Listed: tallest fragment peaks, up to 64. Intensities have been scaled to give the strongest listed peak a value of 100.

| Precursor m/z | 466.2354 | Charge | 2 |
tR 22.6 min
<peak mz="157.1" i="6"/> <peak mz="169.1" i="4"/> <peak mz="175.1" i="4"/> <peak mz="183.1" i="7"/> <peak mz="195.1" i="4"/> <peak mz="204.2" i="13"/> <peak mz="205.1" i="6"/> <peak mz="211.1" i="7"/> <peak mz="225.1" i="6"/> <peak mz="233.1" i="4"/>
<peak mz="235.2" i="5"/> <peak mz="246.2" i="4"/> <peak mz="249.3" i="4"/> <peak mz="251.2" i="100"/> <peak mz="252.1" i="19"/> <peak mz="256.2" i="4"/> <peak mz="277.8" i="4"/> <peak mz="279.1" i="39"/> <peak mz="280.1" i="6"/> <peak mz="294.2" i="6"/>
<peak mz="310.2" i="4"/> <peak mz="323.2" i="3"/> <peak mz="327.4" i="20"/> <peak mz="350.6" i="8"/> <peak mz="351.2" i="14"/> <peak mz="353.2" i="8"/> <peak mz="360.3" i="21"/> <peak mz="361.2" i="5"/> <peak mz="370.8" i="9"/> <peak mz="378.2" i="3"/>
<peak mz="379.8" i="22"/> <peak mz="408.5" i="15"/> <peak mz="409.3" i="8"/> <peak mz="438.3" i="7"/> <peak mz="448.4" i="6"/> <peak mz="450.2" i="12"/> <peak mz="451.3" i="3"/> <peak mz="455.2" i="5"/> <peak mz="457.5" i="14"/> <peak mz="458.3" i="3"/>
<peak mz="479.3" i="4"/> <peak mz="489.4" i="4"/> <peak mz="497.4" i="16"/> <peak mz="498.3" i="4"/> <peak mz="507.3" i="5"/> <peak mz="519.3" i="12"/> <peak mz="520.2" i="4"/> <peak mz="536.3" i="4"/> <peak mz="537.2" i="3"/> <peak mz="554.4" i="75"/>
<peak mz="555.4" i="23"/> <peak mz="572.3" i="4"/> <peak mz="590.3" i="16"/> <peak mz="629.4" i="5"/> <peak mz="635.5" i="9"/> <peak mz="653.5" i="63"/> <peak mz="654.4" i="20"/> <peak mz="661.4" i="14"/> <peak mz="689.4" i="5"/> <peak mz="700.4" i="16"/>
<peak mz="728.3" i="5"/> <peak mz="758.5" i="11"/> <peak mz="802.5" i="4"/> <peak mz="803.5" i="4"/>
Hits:
1. DYVGHGVGK - very high
Molecular formula: C41H62N12O13; Mass error: +0.3 ppm; Observed mass: 930.456 Da; Order not shown by the fragments: D1-Y2, G8-K9
Fragment ions:
| m/z | ion |
|---|---|
| 204.2 | y2 |
| 251.2 | a2 |
| 279.1 | b2 |
| 327.4 | y7 2+ |
| 360.3 | y4 |
| 361.2 | y4 isotope |
| 378.2 | b3 |
| 457.5 | p-H2O 2+ |
| 479.3 | y5-H2O |
| 497.4 | y5 |
| 498.3 | y5 isotope |
| 554.4 | y6 |
| 555.4 | y6 isotope |
| 572.3 | b5 |
| 629.4 | b6 |
| 635.5 | y7-H2O |
| 653.5 | y7 |
| 654.4 | y7 isotope |
| 700.4 | a7 |
| 728.3 | b7 |

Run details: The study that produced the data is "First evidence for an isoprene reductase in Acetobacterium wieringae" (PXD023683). The proteins had been digested by trypsin. Run on Orbitrap Fusion Lumos, fragmented with HCD. Fragment m/z values are accurate only to about 0.5.